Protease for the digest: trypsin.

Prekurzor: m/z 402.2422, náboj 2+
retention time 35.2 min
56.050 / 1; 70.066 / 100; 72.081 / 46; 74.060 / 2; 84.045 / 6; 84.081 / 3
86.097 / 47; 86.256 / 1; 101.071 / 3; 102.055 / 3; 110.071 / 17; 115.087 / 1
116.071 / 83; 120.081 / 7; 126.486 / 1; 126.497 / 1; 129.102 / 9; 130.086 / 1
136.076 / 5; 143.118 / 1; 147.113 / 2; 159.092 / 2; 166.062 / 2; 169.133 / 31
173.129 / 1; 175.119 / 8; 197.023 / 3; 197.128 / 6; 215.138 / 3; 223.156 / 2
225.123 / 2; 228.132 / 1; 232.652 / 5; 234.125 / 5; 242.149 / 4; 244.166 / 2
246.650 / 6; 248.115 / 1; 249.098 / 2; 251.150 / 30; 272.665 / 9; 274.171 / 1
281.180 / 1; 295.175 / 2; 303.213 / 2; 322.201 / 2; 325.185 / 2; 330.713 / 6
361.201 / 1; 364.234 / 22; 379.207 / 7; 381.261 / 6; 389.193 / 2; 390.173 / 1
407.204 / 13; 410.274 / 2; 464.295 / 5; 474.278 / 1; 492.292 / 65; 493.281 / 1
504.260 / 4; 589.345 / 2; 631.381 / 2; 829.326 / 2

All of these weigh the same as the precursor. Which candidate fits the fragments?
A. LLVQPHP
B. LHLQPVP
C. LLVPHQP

Answer: B
Per candidate, the matched b and y ions number 1 for A, 8 for B and 1 for C.

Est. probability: 90%
Marked peaks: 70.066 imm P, 72.081 imm V, 84.045 imm Q-NH3, 86.097 imm L/I, 101.071 imm Q, 110.071 imm H, 116.071 y1, 197.128 y2-H2O, 215.138 y2, 223.156 a2, 242.149 LQ internal, 246.650 b4++, 251.150 b2, 295.175 b5++, 325.185 QPV internal, 364.234 b3, 379.207 HLQ internal, 464.295 a4, 474.278 b4-H2O, 492.292 b4, 589.345 b5